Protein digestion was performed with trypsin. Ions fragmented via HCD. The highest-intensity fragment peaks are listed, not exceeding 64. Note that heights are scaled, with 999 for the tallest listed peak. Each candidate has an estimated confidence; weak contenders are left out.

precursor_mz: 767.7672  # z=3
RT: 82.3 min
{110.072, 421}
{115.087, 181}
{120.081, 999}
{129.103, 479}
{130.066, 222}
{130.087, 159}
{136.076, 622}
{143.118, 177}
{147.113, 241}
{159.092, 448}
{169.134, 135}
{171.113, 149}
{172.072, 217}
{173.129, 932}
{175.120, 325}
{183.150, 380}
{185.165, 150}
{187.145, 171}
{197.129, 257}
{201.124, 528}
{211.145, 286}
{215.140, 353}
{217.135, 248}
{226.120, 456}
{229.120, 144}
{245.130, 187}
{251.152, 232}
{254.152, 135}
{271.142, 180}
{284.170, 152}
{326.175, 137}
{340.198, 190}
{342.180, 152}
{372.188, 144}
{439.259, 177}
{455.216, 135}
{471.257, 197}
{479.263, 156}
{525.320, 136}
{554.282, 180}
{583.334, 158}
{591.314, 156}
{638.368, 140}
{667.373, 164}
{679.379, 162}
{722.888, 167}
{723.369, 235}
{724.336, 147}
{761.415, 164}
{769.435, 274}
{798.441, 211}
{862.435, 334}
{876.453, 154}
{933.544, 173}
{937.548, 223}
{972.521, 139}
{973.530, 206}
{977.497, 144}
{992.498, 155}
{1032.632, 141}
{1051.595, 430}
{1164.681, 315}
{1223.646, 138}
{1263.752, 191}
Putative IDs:
1. SLGNVIDPLEVINGIELAGLHK - 0.90
Calculated mass: 2300.2740 Da
Error: +2.5 ppm
Share of listed intensity explained: 33%
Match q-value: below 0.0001
Precursor neutral mass: 2300.280 Da
Order taken from the database: S1-L2, G3-N4, I6-E10, G14-L17, A18-L20
Marked peaks: 110.072 = imm. H; 129.103 = y1-H2O; 130.087 = y1-NH3; 147.113 = y1; 173.129 = a2; 201.124 = b2; 271.142 = internal GNV; 284.170 = y2; 326.175 = internal IDP; 372.188 = b4; 439.259 = internal IDPL; 455.216 = internal DPLE; 471.257 = b5; 525.320 = y5; 937.548 = y9; 1051.595 = y10; 1164.681 = y11; 1263.752 = y12